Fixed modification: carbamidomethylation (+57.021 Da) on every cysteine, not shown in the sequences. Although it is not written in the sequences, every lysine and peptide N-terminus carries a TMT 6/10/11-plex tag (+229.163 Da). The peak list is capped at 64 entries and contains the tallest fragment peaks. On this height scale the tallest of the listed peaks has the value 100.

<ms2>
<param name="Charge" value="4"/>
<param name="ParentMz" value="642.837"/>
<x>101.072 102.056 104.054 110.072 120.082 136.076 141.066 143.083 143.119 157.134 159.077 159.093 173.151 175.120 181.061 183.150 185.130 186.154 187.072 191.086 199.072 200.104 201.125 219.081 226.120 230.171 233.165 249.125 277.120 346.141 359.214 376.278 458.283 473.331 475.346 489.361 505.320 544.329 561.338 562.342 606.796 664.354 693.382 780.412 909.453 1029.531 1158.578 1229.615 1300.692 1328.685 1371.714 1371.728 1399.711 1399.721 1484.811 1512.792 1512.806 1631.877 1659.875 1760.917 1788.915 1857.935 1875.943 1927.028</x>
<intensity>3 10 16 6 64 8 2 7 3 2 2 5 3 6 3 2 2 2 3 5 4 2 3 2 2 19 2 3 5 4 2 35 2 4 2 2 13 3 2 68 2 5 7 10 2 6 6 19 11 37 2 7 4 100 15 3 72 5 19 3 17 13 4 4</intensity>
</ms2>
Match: EVWNRDEAVALFESMGEK (0.99)
Modifications: only the fixed ones
Chemical formula: C108[13C]8H180N26[15N]2O35S
Monoisotopic mass: 2567.3096 Da
Backbone bonds with an ion: 14 of 17
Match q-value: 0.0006
Species: Cupriavidus necator
Residues whose order the peaks leave open: W3-D6
Assignments: 102.06 [immonium E], 104.05 [immonium M], 120.08 [immonium F], 157.13 [internal AL-CO], 159.08 [internal GE-CO], 159.09 [immonium W], 185.13 [internal AL], 187.07 [internal GE], 191.09 [internal SM-CO], 219.08 [internal SM], 230.17 [whole tag], 249.13 [internal FE-CO], 277.12 [internal FE], 359.21 [b1], 376.28 [y1], 458.28 [b2], 505.32 [y2], 544.33 [y3-H2O], 562.34 [y3], 606.80 [b8-NH3²⁺], 693.38 [y4], 780.41 [y5], 909.45 [y6], 1029.53 [b6], 1158.58 [b7], 1229.62 [b8], 1300.69 [a9], 1328.69 [b9], 1371.73 [a10], 1399.72 [b10], 1484.81 [a11], 1512.81 [b11], 1631.88 [a12], 1659.88 [b12], 1760.92 [a13], 1788.92 [b13], 1857.94 [b14-H2O], 1875.94 [b14]

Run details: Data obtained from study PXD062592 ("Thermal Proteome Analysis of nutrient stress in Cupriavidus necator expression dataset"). The sample comes from Cupriavidus necator H16. The study examines how Cupriavidus necator H16 responds to nitrogen limitation, which induces PHA bioplastic production. Cells were grown 48 h in minimal gluconate medium with full or limited ammonium. They were compared by expression proteomics and by TMT-labelled thermal proteome profiling of intact cells across a heat gradient. Sample details: strain: H16; material: cells. Digestion protease: trypsin. Instrument | Q Exactive. Fragment m/z values are singly charged equivalents where a charge could be assigned, and as recorded otherwise.